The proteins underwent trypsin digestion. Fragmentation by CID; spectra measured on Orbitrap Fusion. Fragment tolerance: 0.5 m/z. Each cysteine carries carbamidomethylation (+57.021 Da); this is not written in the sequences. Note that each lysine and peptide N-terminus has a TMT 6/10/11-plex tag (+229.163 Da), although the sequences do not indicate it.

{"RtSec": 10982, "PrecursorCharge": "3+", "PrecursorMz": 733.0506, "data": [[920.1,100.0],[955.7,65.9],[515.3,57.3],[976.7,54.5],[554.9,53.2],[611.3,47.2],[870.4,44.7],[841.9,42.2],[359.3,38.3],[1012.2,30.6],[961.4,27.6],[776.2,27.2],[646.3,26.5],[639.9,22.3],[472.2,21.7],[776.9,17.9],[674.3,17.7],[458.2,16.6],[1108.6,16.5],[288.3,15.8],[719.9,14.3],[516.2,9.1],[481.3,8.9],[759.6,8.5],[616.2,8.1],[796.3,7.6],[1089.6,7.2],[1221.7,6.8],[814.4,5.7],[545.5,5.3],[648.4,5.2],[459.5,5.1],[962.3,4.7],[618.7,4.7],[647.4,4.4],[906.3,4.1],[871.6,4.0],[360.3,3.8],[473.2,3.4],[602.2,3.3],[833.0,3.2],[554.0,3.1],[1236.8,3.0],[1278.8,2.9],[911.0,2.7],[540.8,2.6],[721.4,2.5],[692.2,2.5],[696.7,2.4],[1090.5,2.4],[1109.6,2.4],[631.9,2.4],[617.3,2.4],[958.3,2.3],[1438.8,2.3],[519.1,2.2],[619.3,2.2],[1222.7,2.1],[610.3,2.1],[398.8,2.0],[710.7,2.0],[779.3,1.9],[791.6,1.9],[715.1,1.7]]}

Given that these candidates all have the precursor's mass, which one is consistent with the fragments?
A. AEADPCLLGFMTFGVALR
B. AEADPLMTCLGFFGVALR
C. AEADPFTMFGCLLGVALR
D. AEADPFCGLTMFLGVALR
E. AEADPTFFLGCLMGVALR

E. b and y ions that find a matching peak: 6 for A, 6 for B, 10 for C, 7 for D and 20 for E.

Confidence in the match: 99%
Peak assignments:
ion	m/z
b15(2+)	920.1
b16(2+)	955.7
y5	515.3
y9	976.7
b8(2+)	554.9
b9(2+)	611.3
b14(2+)	870.4
b13(2+)	841.9
y3	359.3
b17(2+)	1012.2
b7	961.4
b12(2+)	776.2
y6	646.3
b10(2+)	639.9
y4	458.2
b8	1108.6
y2	288.3
b11(2+)	719.9
y5+i	516.2
b7(2+)	481.3
y7	759.6
b4	616.2
b6-H2O	796.3
y10	1089.6
b9	1221.7
b6	814.4
y10(2+)	545.5
b7+i	962.3
y11(2+)	618.7
y6+i	647.4
y3+i	360.3
b13-H2O(2+)	833.0
y11	1236.8
b10	1278.8
b15-H2O(2+)	911.0
y12(2+)	692.2
b8+i	1109.6
b4+i	617.3
b11	1438.8
b9+i	1222.7